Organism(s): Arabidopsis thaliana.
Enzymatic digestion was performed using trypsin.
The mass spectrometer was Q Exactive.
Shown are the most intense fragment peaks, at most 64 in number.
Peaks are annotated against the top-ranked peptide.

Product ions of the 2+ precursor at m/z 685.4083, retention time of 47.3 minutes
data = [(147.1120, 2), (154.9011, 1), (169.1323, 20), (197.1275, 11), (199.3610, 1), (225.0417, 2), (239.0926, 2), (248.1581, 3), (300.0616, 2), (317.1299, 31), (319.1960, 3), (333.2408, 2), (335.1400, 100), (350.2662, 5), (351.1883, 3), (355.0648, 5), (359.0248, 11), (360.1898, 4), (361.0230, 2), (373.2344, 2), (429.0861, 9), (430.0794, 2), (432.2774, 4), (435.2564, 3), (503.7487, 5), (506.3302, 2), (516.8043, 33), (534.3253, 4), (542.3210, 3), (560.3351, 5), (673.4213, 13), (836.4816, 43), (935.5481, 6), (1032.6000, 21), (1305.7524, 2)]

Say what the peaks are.
m/z 147.1120: y1
m/z 248.1581: y2
m/z 319.1960: y3
m/z 432.2774: y4
m/z 560.3351: y5
m/z 673.4213: y6
m/z 836.4816: y7
m/z 935.5481: y8
m/z 1032.6000: y9
m/z 516.8043: y9²⁺
m/z 435.2564: b4
m/z 534.3253: b5
m/z 542.3210: y5-H2O
m/z 197.1275: a2
m/z 506.3302: a5
m/z 360.1898: PVY internal

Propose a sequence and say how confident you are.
{"(pyro)-QLLPVYIQIATK": "99%"}

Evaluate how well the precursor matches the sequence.
+0.3 ppm, based on a calculated m/z of 685.4081.

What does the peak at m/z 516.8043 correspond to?
m/z 516.8043, ion y9²⁺, the last 9 residues (PVYIQIATK), charge 2+.